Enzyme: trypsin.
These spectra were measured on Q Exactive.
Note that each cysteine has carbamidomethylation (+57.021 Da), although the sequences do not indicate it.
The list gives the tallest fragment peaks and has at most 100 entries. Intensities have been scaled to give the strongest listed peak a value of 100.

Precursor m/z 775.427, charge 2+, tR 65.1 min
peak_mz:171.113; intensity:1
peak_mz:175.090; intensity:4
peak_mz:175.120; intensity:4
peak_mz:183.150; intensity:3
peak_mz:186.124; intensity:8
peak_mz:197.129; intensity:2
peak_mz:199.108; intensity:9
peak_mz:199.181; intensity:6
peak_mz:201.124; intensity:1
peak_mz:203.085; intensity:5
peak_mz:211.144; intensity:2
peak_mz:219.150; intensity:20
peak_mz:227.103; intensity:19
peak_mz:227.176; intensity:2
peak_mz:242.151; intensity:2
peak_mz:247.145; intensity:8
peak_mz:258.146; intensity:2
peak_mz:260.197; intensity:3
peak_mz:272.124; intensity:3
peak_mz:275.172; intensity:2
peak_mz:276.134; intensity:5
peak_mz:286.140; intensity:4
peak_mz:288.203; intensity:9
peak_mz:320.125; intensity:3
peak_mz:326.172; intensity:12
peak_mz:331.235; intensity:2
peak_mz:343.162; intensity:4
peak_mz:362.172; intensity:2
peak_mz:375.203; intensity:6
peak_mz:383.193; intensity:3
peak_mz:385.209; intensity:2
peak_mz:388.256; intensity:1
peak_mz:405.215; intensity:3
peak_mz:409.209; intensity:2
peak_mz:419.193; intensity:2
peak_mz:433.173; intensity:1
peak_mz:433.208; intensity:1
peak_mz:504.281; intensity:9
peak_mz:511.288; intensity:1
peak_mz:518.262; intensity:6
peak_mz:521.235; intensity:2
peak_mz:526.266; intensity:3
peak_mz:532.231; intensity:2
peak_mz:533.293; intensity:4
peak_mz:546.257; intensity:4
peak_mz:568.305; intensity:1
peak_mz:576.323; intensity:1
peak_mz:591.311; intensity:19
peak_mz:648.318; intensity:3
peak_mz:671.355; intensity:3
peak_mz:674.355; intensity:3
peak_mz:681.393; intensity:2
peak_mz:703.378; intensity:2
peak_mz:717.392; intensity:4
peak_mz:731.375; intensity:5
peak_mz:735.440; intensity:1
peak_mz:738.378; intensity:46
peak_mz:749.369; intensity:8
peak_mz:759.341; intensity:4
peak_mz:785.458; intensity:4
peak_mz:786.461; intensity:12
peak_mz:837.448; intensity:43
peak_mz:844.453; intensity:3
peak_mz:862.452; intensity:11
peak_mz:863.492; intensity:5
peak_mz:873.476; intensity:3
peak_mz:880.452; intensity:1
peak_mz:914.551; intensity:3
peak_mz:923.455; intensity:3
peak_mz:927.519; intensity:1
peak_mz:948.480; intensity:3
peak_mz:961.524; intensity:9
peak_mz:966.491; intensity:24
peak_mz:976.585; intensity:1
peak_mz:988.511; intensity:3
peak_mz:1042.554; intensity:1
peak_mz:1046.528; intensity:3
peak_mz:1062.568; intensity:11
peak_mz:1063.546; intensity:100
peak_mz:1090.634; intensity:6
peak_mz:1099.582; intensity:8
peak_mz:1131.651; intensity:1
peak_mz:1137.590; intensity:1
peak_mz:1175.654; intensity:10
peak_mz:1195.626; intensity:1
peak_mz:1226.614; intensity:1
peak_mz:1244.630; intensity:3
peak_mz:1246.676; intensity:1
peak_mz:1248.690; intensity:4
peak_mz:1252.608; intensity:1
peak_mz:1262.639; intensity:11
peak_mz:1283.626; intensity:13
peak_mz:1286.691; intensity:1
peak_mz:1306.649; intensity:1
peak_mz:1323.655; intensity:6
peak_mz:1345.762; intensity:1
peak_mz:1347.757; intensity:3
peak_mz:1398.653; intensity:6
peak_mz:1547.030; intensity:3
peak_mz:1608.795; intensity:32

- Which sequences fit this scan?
  VFQLTVLTDSDLAK
How sure: 99%
Other contenders: none close

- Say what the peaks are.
  y2-NH3+ (201.124); a2+ (219.150); b2+ (247.145); y3+ (331.235); b3+ (375.203); y5+ (533.293); y6+ (648.318); y7+ (749.369); y8+ (862.452); y9+ (961.524); y10+ (1062.568); y11+ (1175.654); y12-NH3+ (1286.691)
Likely co-fragmented peptide: VFDGLGKPIDGYPEVFSSELR (3+), giving y1+ (175.120); y2+ (288.203); b3+ (362.172); b4+ (419.193); y4+ (504.281); y5+ (591.311); b7+ (717.392); y6+ (738.378); y7+ (837.448); y8+ (966.491); b10+ (1042.554); y9+ (1063.546); b11+ (1099.582); y10+ (1226.614); b12+ (1262.639); y11+ (1283.626); y12+ (1398.653); y14+ (1608.795)